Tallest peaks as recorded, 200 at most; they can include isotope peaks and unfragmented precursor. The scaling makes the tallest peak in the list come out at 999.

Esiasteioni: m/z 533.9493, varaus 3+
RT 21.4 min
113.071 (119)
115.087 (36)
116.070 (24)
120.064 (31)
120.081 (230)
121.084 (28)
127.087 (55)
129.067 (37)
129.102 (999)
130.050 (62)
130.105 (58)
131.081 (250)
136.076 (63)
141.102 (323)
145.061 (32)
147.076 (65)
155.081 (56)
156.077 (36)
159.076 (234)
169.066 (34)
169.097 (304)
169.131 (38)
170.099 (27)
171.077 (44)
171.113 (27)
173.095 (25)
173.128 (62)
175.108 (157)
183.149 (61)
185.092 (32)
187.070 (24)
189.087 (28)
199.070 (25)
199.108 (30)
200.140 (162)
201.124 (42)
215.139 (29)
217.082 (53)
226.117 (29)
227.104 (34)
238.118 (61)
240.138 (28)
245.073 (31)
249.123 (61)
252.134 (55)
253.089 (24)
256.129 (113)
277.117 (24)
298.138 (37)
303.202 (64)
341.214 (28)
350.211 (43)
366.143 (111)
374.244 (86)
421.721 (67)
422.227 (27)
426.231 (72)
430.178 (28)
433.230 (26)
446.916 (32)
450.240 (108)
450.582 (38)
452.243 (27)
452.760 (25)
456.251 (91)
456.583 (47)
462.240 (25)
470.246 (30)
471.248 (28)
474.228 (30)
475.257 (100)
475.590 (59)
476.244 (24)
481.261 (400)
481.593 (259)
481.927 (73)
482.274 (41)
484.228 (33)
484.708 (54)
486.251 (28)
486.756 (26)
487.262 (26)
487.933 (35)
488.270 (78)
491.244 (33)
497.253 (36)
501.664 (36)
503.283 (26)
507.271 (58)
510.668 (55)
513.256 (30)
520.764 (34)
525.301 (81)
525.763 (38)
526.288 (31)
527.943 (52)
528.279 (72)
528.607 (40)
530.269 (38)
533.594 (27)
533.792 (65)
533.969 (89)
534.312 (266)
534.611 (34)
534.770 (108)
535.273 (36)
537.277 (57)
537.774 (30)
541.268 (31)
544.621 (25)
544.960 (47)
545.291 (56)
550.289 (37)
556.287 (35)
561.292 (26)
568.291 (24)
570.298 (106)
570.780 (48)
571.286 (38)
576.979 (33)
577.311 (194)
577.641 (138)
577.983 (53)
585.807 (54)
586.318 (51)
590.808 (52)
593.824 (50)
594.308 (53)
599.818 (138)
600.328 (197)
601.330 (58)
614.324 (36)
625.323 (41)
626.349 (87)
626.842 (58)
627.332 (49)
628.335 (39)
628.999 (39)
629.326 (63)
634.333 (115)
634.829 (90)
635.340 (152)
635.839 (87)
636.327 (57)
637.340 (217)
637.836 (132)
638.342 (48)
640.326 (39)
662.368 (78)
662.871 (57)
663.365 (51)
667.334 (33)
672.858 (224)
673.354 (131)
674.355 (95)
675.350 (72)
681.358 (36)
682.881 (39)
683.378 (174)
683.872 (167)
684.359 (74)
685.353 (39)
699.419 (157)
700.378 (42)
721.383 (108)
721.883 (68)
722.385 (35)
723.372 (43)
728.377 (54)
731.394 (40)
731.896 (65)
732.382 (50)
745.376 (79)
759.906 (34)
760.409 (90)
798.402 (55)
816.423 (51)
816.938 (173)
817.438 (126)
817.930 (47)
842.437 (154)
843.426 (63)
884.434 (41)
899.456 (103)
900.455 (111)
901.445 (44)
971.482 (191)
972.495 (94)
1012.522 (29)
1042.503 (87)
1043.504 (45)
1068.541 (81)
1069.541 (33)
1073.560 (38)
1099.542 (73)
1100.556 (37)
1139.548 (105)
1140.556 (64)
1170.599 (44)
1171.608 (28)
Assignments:
mz,ion
175.11,y_2
303.20,y_3
503.28,y_5
600.33,y_6
1073.56,y_10
537.28,y_10++
593.82,y_11++
637.34,y_12++
672.86,y_13++
721.38,y_14++
481.26,y_14+++
159.08,b_2
256.13,b_3
486.25,y_5-NH3
238.12,b_3-H2O
131.08,a_2
527.94,parent-H2O+++
481.59,y_14+++ iso1
481.93,y_14+++ iso2
528.28,parent-H2O+++ iso1
537.77,y_10++ iso1
601.33,y_6 iso1
637.84,y_12++ iso1
638.34,y_12++ iso2
673.35,y_13++ iso1
721.88,y_14++ iso1
722.39,y_14++ iso2
Ranked matches:
1. GTPASLTTRDPEAKVG (99%)
Calculated monoisotopic mass: 1598.8264 Da
Error: -0.2 ppm
Matched intensity: 21%
Bond coverage: 9 of 15
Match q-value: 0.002
Protein: FYN-binding protein 1 (FYB1, O15117)
Location: 93-108
Protein's organism: Homo sapiens

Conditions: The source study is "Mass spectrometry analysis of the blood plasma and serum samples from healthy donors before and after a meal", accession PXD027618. Sampled organism(s): Homo sapiens. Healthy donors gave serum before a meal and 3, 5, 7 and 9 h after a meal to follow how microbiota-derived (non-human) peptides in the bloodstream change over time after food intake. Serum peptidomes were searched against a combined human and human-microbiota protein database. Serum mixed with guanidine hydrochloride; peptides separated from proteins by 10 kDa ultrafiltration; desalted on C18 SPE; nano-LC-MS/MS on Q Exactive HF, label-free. Recorded for this sample: material: blood serum; clinical group: healthy; extract: endogenous peptides (below 10 kDa ultrafiltrate, C18 desalted). The peptides were measured without protease digestion. The instrument was Q Exactive HF.